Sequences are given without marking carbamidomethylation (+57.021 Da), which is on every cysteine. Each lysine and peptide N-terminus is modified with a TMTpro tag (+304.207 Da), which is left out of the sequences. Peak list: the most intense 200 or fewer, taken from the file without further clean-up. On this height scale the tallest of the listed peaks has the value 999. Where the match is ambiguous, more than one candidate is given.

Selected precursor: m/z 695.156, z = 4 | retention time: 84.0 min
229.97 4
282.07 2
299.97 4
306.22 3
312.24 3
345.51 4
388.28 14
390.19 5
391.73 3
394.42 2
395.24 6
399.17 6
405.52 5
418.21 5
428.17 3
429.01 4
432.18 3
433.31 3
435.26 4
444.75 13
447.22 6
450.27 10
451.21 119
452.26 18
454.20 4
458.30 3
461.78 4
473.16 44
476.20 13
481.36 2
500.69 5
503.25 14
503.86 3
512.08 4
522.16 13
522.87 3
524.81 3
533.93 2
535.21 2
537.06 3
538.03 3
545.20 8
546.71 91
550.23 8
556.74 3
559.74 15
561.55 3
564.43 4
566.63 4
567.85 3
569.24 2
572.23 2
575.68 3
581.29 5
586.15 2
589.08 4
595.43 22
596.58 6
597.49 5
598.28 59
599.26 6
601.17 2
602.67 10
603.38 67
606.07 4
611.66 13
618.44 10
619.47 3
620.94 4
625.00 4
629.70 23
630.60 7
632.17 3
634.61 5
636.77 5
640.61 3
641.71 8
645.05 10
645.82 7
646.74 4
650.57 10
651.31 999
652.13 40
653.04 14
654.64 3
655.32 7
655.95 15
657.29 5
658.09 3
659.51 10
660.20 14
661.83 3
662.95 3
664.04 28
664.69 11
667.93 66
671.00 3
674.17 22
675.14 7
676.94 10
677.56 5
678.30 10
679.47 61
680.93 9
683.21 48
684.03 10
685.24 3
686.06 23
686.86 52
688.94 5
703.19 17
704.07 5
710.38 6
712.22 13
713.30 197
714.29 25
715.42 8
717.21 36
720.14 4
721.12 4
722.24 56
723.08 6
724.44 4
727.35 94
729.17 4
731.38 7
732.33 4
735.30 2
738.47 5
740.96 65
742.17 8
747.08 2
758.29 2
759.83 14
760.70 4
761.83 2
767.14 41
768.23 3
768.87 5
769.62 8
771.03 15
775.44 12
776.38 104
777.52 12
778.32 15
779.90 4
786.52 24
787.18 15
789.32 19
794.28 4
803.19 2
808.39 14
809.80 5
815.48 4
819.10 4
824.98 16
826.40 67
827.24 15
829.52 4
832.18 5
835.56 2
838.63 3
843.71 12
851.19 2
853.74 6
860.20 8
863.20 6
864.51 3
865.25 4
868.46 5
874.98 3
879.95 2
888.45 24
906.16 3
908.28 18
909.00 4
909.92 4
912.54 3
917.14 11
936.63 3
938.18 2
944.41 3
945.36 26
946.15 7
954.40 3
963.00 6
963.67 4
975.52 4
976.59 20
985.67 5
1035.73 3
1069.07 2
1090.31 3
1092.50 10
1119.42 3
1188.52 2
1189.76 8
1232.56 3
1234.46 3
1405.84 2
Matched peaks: 451.21 is y1, 452.26 is y1 iso1, 473.16 is b6^2, 546.71 is b7^2, 598.28 is y2, 599.26 is y2 iso1, 603.38 is b8^2, 651.31 is b12^3, 667.93 is b9^2, 686.86 is y6^2, 713.30 is y3, 714.29 is y3 iso1, 776.38 is y15-18^3, 826.40 is y4, 827.24 is y4 iso1, 888.45 is b5, 976.59 is b12^2
Possible sequences: {"QQEVVGFLEANKIDFK": 0.99}
Mods: only the fixed ones
Molecular formula: C109[13C]21H208N24[15N]6O35
Calculated mass: 2776.5945 Da
Intensity explained: 55%
Cleavages seen: 10 of 15
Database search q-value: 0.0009

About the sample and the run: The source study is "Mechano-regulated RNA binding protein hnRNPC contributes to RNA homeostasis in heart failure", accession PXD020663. The sample analysed here came from Homo sapiens. Digest: trypsin. Acquisition: CID on Orbitrap Fusion Lumos. Fragment m/z values are accurate only to about 0.5.